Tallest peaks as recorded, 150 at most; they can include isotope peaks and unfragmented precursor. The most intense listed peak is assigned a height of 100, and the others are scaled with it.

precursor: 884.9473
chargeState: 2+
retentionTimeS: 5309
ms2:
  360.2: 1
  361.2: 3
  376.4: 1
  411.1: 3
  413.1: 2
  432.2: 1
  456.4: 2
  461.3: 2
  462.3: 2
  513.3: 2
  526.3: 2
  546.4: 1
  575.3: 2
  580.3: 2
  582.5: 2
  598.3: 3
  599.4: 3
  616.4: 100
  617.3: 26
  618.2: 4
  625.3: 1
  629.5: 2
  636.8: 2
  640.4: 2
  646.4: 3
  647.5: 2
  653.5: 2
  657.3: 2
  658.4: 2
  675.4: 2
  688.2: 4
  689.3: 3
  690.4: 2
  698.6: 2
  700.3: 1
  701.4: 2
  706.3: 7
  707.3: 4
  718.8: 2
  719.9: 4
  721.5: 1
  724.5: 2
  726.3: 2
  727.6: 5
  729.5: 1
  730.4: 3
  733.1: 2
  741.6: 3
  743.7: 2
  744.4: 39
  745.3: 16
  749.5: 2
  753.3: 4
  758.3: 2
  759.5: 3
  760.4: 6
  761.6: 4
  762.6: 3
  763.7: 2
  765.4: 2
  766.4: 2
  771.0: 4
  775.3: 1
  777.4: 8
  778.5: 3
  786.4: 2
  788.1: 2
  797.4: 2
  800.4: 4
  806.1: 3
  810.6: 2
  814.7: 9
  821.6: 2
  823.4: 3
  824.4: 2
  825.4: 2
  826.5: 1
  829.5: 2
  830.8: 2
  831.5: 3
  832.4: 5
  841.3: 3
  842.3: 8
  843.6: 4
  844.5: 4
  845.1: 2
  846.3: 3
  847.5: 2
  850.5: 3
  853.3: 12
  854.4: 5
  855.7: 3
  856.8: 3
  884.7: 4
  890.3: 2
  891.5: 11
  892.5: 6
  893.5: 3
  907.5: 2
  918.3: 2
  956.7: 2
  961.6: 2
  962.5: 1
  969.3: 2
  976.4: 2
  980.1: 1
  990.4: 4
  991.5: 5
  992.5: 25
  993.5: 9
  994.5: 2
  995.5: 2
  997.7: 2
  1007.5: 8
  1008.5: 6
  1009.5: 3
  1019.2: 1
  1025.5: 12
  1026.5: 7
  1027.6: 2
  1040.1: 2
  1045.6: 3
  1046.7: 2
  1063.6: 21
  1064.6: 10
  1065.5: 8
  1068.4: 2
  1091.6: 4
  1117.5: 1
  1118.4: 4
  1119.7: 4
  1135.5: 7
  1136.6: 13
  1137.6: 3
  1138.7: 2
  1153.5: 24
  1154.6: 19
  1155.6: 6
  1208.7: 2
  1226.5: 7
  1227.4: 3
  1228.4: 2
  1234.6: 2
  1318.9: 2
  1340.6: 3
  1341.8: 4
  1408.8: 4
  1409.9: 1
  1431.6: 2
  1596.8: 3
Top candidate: DISLNYATFQPGTSVR
Est. probability: 99%
Modifications: none | Chemical formula: C78H121N21O26 | Monoisotopic mass: 1767.8792 Da | Precursor error: +0.5 ppm | Bonds covered: 9 of 15 | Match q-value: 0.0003 | Neutral mass: 1767.880 Da
Fragment matches: 616.4: y6; 744.4: y7; 617.3: y6 iso1; 992.5: y9; 1153.5: b10; 1063.6: y10; 1154.6: b10 iso1; 745.3: y7 iso1; 1136.6: b10-NH3; 1025.5: b9; 891.5: y8; 1064.6: y10 iso1; 993.5: y9 iso1; 1007.5: b9-H2O; 777.4: b7; 706.3: b6; 1026.5: b9 iso1; 1226.5: y11; 1135.5: b10-H2O; 892.5: y8 iso1; 760.4: b7-NH3; 688.2: b6-H2O; 1408.8: b13; 707.3: b6 iso1; 1227.4: y11 iso1; 1340.6: y12; 599.4: y6-NH3; 1137.6: b10-NH3 iso1; 778.5: b7 iso1; 598.3: y6-H2O; 361.2: y3; 1045.6: y10-H2O; 462.3: y4; 526.3: b5-NH3; 1046.7: y10-H2O iso1; 1409.9: b13 iso1

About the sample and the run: Species listed for the study: Triticum aestivum and [Pennisetum] glaucum subsp. monodii. The sample: extract: total protein, SDS-PAGE pre-fractionated, in-gel tryptic digest. Proteins were cut into peptides with trypsin. Instrument: LTQ Orbitrap Elite; fragmentation: CID. Expect fragment mass errors of up to 0.5 m/z.